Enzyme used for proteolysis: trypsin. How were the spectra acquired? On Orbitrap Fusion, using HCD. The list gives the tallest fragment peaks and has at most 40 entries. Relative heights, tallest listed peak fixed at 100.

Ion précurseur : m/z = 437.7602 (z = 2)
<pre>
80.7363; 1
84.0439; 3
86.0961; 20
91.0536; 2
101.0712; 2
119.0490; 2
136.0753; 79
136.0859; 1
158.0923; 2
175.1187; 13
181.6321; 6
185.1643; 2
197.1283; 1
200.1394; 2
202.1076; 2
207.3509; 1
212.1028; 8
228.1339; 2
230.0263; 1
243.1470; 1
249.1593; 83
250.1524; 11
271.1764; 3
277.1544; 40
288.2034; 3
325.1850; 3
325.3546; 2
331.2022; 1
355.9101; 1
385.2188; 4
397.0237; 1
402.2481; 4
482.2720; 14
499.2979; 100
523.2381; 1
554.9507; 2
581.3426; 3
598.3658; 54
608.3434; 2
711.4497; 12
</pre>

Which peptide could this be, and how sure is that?
YLVPNIR (confident, 99%)

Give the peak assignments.
86.0961 = immonium L/I | 136.0753 = immonium Y | 158.0923 = y1-NH3 | 175.1187 = y1 | 197.1283 = int. VP | 200.1394 = int. NI-CO | 212.1028 = int. PN | 228.1339 = int. NI | 249.1593 = a2 | 250.1524 = y4++ | 271.1764 = y2-NH3 | 277.1544 = b2 | 288.2034 = y2 | 325.1850 = int. PNI | 385.2188 = y3-NH3 | 402.2481 = y3 | 482.2720 = y4-NH3 | 499.2979 = y4 | 581.3426 = y5-NH3 | 598.3658 = y5 | 711.4497 = y6

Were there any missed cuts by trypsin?
No.

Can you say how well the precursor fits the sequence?
From the calculated m/z, 437.7609, an error of -1.6 ppm follows.

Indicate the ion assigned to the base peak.
m/z 499.2979: y4, the last 4 residues (PNIR), charge 1+.

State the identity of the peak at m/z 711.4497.
Ion y6 is the peak at m/z 711.4497: the last 6 residues (LVPNIR), charge 1+.